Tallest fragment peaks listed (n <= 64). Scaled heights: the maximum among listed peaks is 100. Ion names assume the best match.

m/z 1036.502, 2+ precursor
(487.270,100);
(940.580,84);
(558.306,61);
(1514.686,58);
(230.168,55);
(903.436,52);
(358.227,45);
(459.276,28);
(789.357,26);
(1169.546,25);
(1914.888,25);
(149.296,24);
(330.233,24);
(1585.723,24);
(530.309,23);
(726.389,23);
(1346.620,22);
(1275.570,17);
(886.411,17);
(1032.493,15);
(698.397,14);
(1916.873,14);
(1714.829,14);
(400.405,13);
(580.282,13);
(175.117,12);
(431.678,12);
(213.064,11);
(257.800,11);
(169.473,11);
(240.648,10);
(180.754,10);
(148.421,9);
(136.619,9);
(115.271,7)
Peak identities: b2 at 487.270, b3 at 558.306, y14 at 1514.686, intact tag at 230.168, y7 at 903.436, b1 at 358.227, a2 at 459.276, y6-NH3 at 789.357, b10 at 1169.546, a1 at 330.233, y15 at 1585.723, a3 at 530.309, b5 at 726.389, y12 at 1346.620, y11 at 1275.570, y7-NH3 at 886.411, y8 at 1032.493, a5 at 698.397, y1 at 175.117
Possible sequences:
- (tmt)-QEAPAAGGEEPW(kyn)GQQQR (80%)
- something else (20%)

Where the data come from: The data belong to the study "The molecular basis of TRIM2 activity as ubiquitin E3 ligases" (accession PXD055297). Species listed for the study: Homo sapiens and Mus musculus. Sample details: method: TMT isobaric labelling, high pH reversed-phase fractionation, nanoLC-MS/MS DDA; fraction: fraction 3. Enzyme: trypsin. The experiment used HCD for fragmentation.